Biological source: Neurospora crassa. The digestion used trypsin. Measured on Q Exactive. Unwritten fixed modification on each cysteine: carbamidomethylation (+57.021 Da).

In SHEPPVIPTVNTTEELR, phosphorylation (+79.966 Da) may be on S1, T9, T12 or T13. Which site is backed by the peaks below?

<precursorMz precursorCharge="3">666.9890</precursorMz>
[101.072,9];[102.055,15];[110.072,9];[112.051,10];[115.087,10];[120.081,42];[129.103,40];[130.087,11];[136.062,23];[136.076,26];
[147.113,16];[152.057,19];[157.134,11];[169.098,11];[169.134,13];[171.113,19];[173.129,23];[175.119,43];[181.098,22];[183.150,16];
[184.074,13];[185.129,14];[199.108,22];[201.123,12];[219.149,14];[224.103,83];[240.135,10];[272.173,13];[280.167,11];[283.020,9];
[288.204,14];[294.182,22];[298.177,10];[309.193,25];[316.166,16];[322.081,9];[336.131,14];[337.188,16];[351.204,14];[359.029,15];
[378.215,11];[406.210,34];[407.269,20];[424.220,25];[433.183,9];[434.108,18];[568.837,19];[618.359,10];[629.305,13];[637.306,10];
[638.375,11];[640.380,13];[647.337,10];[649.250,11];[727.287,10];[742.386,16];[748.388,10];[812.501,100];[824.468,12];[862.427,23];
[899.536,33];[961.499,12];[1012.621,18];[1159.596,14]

Localized to S1: S(+79.97)HEPPVIPTVNTTEELR. There is a fit between b3 at 434.108, b6 at 727.287 and y10 at 1159.596 and S1, and none between b3 at 434.108, b6 at 727.287 and y10 at 1159.596 and T9. On the basis of b3 at 434.108, y7 at 862.427 and y10 at 1159.596, the site that fits is S1, not T12. Agreement with b3 at 434.108, y7 at 862.427 and y10 at 1159.596 is found for S1 but not for T13.

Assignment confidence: 99%
Fragment ions: [(102.06, "imm(E)"), (110.07, "imm(H)"), (175.12, "y1"), (288.20, "y2"), (336.13, "b3-H3PO4"), (433.18, "b4-H3PO4"), (434.11, "b3"), (629.31, "b6-H3PO4"), (647.34, "y5"), (727.29, "b6"), (742.39, "b7-H3PO4"), (748.39, "y6"), (862.43, "y7"), (961.50, "y8"), (1159.60, "y10")]